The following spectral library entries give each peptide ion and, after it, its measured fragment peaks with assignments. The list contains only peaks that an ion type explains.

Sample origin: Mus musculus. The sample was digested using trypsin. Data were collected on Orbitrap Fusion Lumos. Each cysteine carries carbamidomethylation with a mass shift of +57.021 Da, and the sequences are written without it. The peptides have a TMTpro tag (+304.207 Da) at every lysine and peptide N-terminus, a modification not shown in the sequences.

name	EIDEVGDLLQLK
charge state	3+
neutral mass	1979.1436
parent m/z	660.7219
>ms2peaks
201.123/28 = int. ID-CO
229.118/25 = int. ID
242.149/57 = int. LQ
245.076/40 = int. DE
272.124/80 = int. VGD
286.139/28 = int. EVG
305.214/80 = intact tag
434.256/146 = b1
451.319/686 = y1
519.345/26 = a2
547.340/147 = b2
564.403/443 = y2
662.367/283 = b3
674.451/112 = y3-H2O
675.435/160 = y3-NH3
692.461/230 = y3
763.414/58 = a4
791.409/935 = b4
805.545/86 = y4
872.467/24 = b5-H2O
890.477/200 = b5
947.498/74 = b6
1044.513/27 = b7-H2O
1062.524/1000 = b7
1175.608/172 = b8
1288.691/30 = b9
Posterior probability: 99%